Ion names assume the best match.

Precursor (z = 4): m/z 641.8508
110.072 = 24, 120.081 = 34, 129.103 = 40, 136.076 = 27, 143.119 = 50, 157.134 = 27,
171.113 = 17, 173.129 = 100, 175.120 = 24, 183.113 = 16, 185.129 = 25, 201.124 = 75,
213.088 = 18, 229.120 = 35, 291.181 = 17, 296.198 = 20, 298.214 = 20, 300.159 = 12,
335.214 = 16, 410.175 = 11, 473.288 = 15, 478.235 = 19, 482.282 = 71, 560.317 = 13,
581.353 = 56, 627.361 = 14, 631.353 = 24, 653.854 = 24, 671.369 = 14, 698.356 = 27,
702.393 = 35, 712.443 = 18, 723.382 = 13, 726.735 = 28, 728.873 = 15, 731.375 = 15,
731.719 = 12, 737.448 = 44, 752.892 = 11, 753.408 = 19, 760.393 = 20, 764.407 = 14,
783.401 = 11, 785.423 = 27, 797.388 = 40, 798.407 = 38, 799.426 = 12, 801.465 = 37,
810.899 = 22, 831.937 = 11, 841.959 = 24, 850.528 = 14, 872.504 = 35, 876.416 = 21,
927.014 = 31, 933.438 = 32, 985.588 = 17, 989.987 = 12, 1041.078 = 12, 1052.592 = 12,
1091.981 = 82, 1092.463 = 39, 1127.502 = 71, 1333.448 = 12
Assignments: 175.120 y1 +R, 627.361 y6, 764.407 y7 +H, 671.369 y13 2+, 728.873 y14 2+ +D, 785.423 y15 2+ +L, 841.959 y16 2+ +L, 927.014 y18 2+ +GL, 1041.078 y20 2+ +DL, 726.735 y21 3+ +P, 229.120 b2 +LD, 300.159 b3 +A, 201.124 a2, 110.072 imm H
Call: LDASPDLGLLLDGHGNVLHANGPLR (0.99)
Modifications: none
Formula: C112H182N34O35
Precursor error: +9.1 ppm
Bonds covered: 12 of 24
Protein match: Sensory box protein (DVU_1547, Q72BT7)
Residues: 14-38
Taxon: Nitratidesulfovibrio vulgaris

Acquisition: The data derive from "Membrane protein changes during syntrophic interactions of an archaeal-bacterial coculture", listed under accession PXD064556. Species in the dataset: Nitratidesulfovibrio vulgaris str. Hildenborough and Methanococcus maripaludis S2. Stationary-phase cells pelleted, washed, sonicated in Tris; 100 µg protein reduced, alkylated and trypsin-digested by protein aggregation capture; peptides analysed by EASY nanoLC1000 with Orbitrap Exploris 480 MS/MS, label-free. Experimental condition: material: whole cells; medium: CCMA medium, anaerobic, 37 °C; time: stationary phase. Digestion enzyme: trypsin. For these measurements the instrument was Orbitrap Exploris 480 and fragmentation was done by HCD.